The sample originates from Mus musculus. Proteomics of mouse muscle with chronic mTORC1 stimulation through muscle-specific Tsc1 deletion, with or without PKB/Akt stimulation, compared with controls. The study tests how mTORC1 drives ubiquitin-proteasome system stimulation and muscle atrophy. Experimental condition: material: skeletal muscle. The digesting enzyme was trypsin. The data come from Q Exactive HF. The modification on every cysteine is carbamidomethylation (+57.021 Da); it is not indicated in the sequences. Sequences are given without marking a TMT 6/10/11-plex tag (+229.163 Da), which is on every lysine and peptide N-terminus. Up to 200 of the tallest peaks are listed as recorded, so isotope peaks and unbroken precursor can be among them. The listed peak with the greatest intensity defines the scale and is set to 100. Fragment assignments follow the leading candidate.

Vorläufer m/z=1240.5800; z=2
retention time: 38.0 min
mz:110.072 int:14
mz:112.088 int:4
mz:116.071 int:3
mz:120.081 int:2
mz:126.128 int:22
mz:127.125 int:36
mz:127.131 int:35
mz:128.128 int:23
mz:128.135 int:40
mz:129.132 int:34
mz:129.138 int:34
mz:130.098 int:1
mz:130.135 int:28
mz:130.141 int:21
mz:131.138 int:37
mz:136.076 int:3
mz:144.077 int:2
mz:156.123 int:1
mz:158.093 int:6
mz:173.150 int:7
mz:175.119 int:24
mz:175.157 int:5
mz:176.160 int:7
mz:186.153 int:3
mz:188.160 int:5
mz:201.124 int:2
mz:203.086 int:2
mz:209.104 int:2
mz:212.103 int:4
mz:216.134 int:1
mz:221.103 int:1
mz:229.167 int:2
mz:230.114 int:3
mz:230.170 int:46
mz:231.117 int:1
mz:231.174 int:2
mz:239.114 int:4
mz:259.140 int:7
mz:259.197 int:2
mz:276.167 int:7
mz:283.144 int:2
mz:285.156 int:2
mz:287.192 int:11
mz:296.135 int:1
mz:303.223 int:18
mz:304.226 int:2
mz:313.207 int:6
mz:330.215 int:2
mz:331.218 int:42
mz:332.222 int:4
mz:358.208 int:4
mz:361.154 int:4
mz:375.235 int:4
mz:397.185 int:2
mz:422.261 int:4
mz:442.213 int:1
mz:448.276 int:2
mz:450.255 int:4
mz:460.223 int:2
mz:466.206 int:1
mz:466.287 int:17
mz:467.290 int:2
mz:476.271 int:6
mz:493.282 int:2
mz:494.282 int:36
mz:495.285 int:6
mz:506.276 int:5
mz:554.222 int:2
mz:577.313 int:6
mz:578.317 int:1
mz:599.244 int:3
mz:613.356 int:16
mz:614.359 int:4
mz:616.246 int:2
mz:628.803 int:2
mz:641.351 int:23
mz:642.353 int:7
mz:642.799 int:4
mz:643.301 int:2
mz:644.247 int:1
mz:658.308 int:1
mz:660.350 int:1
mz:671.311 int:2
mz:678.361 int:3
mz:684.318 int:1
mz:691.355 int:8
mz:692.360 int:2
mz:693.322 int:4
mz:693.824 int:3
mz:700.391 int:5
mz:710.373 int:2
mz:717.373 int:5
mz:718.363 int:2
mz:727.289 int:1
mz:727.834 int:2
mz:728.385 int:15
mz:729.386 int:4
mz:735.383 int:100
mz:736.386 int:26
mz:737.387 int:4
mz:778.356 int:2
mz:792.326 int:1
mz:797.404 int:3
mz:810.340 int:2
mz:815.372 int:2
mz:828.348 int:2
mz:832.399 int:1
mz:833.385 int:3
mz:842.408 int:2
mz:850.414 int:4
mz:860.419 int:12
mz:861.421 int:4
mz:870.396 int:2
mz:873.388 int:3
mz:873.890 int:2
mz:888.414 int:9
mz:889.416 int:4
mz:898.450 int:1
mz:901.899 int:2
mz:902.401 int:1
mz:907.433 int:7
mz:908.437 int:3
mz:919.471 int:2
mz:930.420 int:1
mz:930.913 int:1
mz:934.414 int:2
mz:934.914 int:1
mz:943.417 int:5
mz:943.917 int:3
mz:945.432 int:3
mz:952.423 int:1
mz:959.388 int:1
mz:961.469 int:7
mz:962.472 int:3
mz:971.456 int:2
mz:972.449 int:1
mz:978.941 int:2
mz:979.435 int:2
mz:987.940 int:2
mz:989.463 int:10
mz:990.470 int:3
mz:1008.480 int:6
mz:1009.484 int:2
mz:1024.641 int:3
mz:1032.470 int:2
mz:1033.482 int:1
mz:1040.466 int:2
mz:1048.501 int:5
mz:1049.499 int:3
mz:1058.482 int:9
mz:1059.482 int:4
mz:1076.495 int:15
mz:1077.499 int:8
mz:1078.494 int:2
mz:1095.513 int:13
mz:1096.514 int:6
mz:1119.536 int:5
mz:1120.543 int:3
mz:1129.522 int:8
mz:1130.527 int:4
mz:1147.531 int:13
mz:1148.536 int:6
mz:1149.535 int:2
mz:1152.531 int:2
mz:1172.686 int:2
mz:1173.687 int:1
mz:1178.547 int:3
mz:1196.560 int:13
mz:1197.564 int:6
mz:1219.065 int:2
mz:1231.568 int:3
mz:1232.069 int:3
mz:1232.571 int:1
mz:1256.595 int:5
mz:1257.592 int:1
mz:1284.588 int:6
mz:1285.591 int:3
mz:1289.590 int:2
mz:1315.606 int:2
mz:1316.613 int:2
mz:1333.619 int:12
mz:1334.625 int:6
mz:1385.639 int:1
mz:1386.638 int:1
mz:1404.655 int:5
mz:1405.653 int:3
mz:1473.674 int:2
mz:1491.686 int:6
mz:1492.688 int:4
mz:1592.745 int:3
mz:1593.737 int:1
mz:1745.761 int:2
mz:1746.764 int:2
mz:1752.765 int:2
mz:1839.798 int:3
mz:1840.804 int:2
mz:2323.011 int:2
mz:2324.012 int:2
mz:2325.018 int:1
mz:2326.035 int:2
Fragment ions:
- y_1, 175.12
- y_2, 276.17
- y_3, 375.24
- y_4, 506.28
- y_5, 577.31
- y_6, 678.36
- y_7, 735.38
- y_8, 850.41
- y_9, 907.43
- y_10, 1008.48
- y_11, 1095.51
- y_12, 1196.56
- y_13, 1333.62
- y_14, 1404.66
- y_15, 1491.69
- y_16, 1592.75
- y_17, 1752.77
- y_18, 1839.80
- b_1, 331.22
- b_2, 494.28
- b_3, 641.35
- b_4, 728.39
- b_5, 888.41
- b_6, 989.46
- b_7, 1076.50
- b_8, 1147.53
- b_9, 1284.59
- b_10, 1385.64
- b_10^2+, 693.32
- b_14, 1745.76
- b_14^2+, 873.39
- b_15^2+, 901.90
- b_16^2+, 952.42
- b_17^2+, 987.94
- y_1-NH3, 158.09
- y_2-NH3, 259.14
- y_3-NH3, 358.21
- y_6-H2O, 660.35
- y_7-H2O, 717.37
- y_7-NH3, 718.36
- y_8-H2O, 832.40
- y_8-NH3, 833.39
- y_12-H2O, 1178.55
- y_13-H2O, 1315.61
- y_13-H2O^2+, 658.31
- y_15-H2O, 1473.67
- b_2-H2O, 476.27
- b_4-H2O, 710.37
- b_5-H2O, 870.40
- b_6-H2O, 971.46
- b_7-H2O, 1058.48
- b_8-H2O, 1129.52
- b_10-H2O^2+, 684.32
- b_11-H2O^2+, 727.83
- b_12-H2O^2+, 778.36
- b_16-H2O^2+, 943.42
- b_17-H2O^2+, 978.94
- a_1, 303.22
- a_2, 466.29
- a_3, 613.36
- a_4, 700.39
- a_5, 860.42
- a_6, 961.47
- a_7, 1048.50
- a_8, 1119.54
- a_9, 1256.60
- parent-H2O^2+, 1231.57
- VT internal, 201.12
- AM internal, 203.09
- AH internal, 209.10
- GTA-H2O internal, 212.10
- HT-H2O internal, 221.10
- GTA internal, 230.11
- MV internal, 231.12
- HT internal, 239.11
- SAH internal, 296.14
- GTAM internal, 361.15
- TSAH internal, 397.19
- imm. H, 110.07
- imm. R-NH3, 112.09
- imm. F, 120.08
- imm. Y, 136.08
- whole tag, 230.17
- tag reporter, 126.13
- tag reporter, 127.13
- tag reporter, 127.13
- tag reporter, 128.13
- tag reporter, 128.14
- tag reporter, 129.13
- tag reporter, 129.14
- tag reporter, 130.14
- tag reporter, 130.14
- tag reporter, 131.14
- whole tag isotope, 231.17
- a_1 isotope, 304.23
- b_1 isotope, 332.22
- a_2 isotope, 467.29
- b_2 isotope, 495.29
- y_5 isotope, 578.32
- a_3 isotope, 614.36
- b_3 isotope, 642.35
- b_10^2+ isotope, 693.82
- b_4 isotope, 729.39
- y_7 isotope, 736.39
- y_7 2nd isotope, 737.39
- a_5 isotope, 861.42
- b_14^2+ isotope, 873.89
- b_5 isotope, 889.42
- b_15^2+ isotope, 902.40
- y_9 isotope, 908.44
- b_16-H2O^2+ isotope, 943.92
- a_6 isotope, 962.47
- b_17-H2O^2+ isotope, 979.44
- b_6 isotope, 990.47
- y_10 isotope, 1009.48
- a_7 isotope, 1049.50
- b_7-H2O isotope, 1059.48
- b_7 isotope, 1077.50
- b_7 2nd isotope, 1078.49
- y_11 isotope, 1096.51
- a_8 isotope, 1120.54
- b_8-H2O isotope, 1130.53
- b_8 isotope, 1148.54
- b_8 2nd isotope, 1149.54
- y_12 isotope, 1197.56
- parent-H2O^2+ isotope, 1232.07
- parent-H2O^2+ 2nd isotope, 1232.57
- a_9 isotope, 1257.59
- b_9 isotope, 1285.59
- y_13-H2O isotope, 1316.61
- y_13 isotope, 1334.63
- b_10 isotope, 1386.64
- y_14 isotope, 1405.65
- y_15 isotope, 1492.69
- y_16 isotope, 1593.74
- b_14 isotope, 1746.76
- y_18 isotope, 1840.80
Sequences that fit:
1. TYFSCTSAHTSTGDGTAMVTR [0.99]
Modifications: only the fixed ones | Chemical formula: C100[13C]4H163N28[15N]O37S2 | Calculated mass: 2479.1311 Da | Matched intensity: 88% | Bonds covered: 20 of 20 | Organism: Mus musculus | Precursor neutral mass: 2479.145 Da | Order taken from the database: none